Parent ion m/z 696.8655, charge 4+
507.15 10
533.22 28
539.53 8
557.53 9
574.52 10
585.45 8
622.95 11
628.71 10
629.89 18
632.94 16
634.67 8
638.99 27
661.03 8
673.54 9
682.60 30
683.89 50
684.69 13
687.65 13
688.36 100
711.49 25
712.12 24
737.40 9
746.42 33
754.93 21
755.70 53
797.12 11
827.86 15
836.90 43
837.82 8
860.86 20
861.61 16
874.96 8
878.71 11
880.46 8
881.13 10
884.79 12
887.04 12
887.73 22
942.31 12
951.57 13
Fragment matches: 533.22 (y9^2); 836.90 (y15^2); 585.45 (b5); 884.79 (b8 +VSI); 507.15 (b9^2 +Q); 682.60 (b12^2 +TYS); 797.12 (b15^2 +GTA); 687.65 (y6-18); 557.53 (b10^2 or a5)
Proposed peptide: KMPEVVSIQTYSGTAKPFDFNGLVR
Match confidence: very likely
Alternatives: n/a
PTMs: none
Monoisotopic mass: 2783.4316 Da
Error: +0.5 ppm
Cleavages seen: 7 of 24
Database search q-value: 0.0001

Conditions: The study's record names Bathymodiolus thermophilus and Bathymodiolus azoricus. Experimental condition: material: gill tissue. The proteins had been digested by trypsin. The fragment scans are low resolution (about ±0.5 m/z).